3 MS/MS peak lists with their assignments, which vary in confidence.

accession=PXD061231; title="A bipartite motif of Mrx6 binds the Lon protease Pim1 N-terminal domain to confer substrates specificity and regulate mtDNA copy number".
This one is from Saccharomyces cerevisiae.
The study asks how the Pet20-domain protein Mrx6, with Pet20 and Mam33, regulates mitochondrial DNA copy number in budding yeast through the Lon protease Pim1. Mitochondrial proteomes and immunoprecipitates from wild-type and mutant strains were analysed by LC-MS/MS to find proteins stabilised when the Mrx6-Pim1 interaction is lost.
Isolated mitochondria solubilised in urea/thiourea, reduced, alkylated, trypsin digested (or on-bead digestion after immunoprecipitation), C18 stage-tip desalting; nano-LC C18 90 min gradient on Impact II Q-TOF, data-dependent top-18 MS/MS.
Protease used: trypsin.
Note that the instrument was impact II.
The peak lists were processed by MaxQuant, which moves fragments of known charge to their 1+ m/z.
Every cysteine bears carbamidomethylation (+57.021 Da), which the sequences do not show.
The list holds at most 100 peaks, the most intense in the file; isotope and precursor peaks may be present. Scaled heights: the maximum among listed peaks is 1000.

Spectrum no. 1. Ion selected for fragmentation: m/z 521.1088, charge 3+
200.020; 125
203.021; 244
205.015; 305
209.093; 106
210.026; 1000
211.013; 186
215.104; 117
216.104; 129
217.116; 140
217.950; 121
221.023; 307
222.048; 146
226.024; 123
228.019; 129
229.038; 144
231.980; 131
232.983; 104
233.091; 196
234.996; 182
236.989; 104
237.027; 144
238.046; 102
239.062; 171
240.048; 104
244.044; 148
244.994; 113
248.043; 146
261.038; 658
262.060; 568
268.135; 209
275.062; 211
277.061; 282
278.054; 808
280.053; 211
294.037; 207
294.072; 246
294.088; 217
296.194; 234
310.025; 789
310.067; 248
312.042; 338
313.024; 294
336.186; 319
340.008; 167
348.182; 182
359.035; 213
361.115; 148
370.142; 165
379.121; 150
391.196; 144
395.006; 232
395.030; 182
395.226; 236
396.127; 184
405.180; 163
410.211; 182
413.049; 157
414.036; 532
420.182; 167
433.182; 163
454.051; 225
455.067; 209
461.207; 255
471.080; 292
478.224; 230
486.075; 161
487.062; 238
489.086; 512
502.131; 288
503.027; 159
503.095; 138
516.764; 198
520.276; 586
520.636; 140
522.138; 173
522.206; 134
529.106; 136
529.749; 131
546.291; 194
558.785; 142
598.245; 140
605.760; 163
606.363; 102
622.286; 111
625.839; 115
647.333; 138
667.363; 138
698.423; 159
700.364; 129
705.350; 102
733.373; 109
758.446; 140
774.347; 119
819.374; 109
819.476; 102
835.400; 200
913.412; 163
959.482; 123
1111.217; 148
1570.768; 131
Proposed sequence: unknown

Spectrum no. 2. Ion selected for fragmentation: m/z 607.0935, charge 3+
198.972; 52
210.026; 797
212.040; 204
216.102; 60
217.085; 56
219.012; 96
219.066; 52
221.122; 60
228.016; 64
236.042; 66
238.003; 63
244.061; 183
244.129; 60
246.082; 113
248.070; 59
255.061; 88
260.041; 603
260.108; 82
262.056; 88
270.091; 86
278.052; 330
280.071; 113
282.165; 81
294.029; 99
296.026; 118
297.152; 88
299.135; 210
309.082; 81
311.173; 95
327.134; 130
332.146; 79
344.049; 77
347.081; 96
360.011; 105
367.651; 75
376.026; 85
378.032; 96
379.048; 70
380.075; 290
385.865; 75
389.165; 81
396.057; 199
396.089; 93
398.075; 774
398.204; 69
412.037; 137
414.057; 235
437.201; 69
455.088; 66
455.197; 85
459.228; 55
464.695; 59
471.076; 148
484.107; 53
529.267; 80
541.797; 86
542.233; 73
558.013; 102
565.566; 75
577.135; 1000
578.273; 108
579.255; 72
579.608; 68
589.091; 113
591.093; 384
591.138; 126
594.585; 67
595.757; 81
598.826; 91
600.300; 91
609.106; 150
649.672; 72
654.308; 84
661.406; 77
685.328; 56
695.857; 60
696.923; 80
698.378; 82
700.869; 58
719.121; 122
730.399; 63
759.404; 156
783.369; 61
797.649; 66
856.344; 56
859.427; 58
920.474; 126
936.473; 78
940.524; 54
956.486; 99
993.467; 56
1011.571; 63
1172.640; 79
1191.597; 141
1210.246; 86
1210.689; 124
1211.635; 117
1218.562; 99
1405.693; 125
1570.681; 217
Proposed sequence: not identified

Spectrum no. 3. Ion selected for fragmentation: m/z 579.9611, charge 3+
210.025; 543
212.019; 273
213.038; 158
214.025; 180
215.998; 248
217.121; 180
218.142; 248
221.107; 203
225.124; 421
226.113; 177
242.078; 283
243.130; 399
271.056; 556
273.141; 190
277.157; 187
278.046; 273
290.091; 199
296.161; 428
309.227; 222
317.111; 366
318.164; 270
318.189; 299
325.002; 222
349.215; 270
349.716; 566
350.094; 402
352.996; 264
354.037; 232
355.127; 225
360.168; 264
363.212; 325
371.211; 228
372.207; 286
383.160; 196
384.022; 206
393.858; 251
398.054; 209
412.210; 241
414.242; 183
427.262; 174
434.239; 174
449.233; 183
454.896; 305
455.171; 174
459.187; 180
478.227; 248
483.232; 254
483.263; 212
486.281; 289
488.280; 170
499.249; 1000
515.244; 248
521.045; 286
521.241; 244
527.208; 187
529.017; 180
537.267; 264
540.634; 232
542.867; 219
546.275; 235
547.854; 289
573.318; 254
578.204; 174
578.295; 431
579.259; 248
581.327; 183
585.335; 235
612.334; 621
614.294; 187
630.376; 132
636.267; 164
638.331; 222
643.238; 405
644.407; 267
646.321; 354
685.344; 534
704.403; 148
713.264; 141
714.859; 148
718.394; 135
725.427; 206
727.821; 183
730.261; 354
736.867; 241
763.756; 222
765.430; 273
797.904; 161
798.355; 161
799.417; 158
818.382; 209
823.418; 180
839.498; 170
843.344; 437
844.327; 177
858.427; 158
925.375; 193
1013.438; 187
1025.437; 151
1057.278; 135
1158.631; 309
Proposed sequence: IASPGLTSSTASSM[Oxidation]VANK, probability 30%
Interpreted peaks: 412.21 y8++ | 414.24 y4-NH3+ | 578.30 y5+ | 685.34 y14++